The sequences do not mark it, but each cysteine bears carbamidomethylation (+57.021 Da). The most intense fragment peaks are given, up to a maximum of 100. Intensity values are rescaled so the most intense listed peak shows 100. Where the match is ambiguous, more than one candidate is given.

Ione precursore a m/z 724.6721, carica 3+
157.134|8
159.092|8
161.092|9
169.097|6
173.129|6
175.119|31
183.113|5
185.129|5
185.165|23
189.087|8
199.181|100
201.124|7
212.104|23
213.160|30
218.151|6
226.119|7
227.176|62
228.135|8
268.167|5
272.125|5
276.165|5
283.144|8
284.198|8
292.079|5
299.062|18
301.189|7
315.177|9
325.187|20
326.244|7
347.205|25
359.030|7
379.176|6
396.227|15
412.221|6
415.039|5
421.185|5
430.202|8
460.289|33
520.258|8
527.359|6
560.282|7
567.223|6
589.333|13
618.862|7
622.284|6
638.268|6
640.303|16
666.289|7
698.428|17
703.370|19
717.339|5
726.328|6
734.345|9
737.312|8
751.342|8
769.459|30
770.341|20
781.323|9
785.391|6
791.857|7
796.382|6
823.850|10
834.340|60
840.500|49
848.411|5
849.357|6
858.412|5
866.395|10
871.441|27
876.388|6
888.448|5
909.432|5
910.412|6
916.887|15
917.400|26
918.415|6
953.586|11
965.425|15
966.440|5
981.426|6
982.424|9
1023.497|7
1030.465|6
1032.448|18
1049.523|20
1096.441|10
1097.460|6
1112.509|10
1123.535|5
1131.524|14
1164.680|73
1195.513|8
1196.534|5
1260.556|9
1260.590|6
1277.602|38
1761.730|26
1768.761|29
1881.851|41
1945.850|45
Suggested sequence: LLLAN(deam)GQHEVDFPQDDGM(ox)R
Confidence: 0.98
PTMs: deamidation on N5 and oxidation on M18; Bonds covered: 10 of 18
Labelled peaks: 175.119 y1 | 379.176 y3 | 834.340 y7 | 981.426 y8 | 1096.441 y9 | 1195.513 y10 | 823.850 y14 2+ | 1761.730 y15 | 916.887 y16 2+ | 1945.850 y17 | 227.176 b2 | 315.177 y3-CH4SO | 770.341 y7-CH4SO | 1032.448 y9-CH4SO | 1260.556 y11-CH4SO | 791.857 y14-CH4SO 2+ | 1768.761 y16-CH4SO | 1881.851 y17-CH4SO | 199.181 a2

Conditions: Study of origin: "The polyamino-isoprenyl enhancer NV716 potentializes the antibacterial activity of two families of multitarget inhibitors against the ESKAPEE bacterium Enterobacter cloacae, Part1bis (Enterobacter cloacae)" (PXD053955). The origin of the sample is Enterobacter cloacae. Digestion enzyme: trypsin. Spectrometer: Q Exactive Plus. Where isotope peaks gave a fragment's charge, it was converted to its singly charged m/z.